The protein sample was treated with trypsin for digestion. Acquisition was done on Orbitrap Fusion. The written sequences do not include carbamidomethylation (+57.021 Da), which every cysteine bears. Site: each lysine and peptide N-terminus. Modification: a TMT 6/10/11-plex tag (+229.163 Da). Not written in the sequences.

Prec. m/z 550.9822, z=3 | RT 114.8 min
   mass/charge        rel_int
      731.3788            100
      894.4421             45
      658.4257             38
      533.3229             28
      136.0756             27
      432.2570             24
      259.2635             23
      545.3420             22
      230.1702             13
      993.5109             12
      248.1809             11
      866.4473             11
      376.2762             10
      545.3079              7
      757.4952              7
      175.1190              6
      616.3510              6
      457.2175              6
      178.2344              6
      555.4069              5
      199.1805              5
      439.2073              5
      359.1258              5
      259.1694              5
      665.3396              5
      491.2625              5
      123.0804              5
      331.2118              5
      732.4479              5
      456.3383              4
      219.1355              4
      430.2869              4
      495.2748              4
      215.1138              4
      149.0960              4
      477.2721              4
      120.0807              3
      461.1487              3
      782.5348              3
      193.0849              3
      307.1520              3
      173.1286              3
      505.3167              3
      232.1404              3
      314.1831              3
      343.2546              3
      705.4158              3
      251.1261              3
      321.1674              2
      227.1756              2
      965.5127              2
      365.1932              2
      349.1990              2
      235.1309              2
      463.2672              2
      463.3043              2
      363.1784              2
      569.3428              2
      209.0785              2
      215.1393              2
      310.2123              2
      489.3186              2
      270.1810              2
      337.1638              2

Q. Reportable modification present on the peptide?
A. Negative.

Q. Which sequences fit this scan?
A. TVDADYVLITVGR
Est. probability: 0.99

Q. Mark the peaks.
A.
Imm-Y 136.0756
y1 175.1190
LI-CO internal 199.1805
y2-NH3 215.1138
IT internal 215.1393
LI internal 227.1756
whole tag 230.1702
y2 232.1404
y3-NH3 314.1831
b2 430.2869
y4 432.2570
y5 545.3420
b4 616.3510
y6 658.4257
b5 731.3788
y7 757.4952
a6 866.4473
b6 894.4421
a7 965.5127
b7 993.5109

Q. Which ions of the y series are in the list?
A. y1, y2, y4, y5, y6 and y7.